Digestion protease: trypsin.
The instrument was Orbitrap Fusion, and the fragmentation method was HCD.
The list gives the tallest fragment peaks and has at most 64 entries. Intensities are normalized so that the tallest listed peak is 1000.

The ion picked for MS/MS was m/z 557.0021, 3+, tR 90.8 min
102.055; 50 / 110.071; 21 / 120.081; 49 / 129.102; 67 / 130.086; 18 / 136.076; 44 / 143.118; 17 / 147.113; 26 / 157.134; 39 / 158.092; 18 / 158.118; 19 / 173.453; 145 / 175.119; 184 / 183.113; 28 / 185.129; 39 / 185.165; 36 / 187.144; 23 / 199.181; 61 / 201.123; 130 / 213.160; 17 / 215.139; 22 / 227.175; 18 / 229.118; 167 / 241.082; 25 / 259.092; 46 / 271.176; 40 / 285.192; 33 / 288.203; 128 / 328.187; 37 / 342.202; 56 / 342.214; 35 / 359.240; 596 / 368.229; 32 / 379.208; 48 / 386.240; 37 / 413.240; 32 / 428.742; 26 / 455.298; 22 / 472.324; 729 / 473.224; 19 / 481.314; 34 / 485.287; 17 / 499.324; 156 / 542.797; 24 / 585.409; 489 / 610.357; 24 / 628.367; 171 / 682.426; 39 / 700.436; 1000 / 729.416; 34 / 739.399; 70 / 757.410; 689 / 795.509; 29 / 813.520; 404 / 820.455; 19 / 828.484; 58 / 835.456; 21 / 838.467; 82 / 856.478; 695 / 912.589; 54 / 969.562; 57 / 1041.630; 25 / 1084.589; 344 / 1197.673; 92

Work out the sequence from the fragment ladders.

The precursor is at m/z 557.0021, its charge is 3+, and its neutral mass is 1667.984 Da.

y ladder, starting at 19.018 for water plus a proton, read from the C-terminus:
y1 175.119: +156.101 = R
y2 288.203: +113.084 = L/I
y3 359.240: +71.037 = A
y4 472.324: +113.084 = L/I
y5 585.409: +113.085 = L/I
y6 700.436: +115.027 = D
y7 813.520: +113.084 = L/I
y8 912.589: +99.069 = V
y9 1041.630: +129.041 = E
From the last y ion to the intact peptide (MH+): 627.36 = residues left unassigned

b ions: N-terminus first, starting mass one proton (1.007):
b(n) 285.192: +284.185 = a gap (could be K + R, in either order)
b(n) 386.240: +101.048 = T
b(n) 499.324: +113.084 = L/I
b(n) 628.367: +129.043 = E
b(n) 757.410: +129.043 = E
b(n) 856.478: +99.068 = V
b(n) 969.562: +113.084 = L/I
b(n) 1084.589: +115.027 = D
b(n) 1197.673: +113.084 = L/I

What the steps support is <284.185>TLEEVLDLLALR; they leave the rest open. Mass does not tell L from I, so L stands for either.

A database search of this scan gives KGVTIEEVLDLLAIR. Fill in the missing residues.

KGV weighs 284.185, for the gap of 284.185.
Peptide mass: 1667.982 Da (calculated).

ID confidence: 99%
Identified fragments:
ion	m/z
Imm-E	102.055
int LA-CO	157.134
y1-NH3	158.092
y1	175.119
int VT-H2O	183.113
int LA	185.129
int VL-CO	185.165
int TI-CO	187.144
int LL-CO	199.181
int VT	201.123
int VL	213.160
int TI	215.139
int LL	227.175
int EV	229.118
int EE-H2O	241.082
int EE	259.092
y2-NH3	271.176
b3	285.192
y2	288.203
int VLD	328.187
int EVL	342.202
y3-NH3	342.214
y3	359.240
b4-H2O	368.229
b7++	379.208
b4	386.240
int DLLA	413.240
b8++	428.742
y4-NH3	455.298
y4	472.324
int TIEE	473.224
b5-H2O	481.314
b9++	485.287
b5	499.324
b10++	542.797
y5	585.409
b6-H2O	610.357
b6	628.367
y6-H2O	682.426
y6	700.436
a7	729.416
b7-H2O	739.399
b7	757.410
y7-H2O	795.509
y7	813.520
a8	828.484
b8-H2O	838.467
b8	856.478
y8	912.589
b9	969.562
y9	1041.630
b10	1084.589
b11	1197.673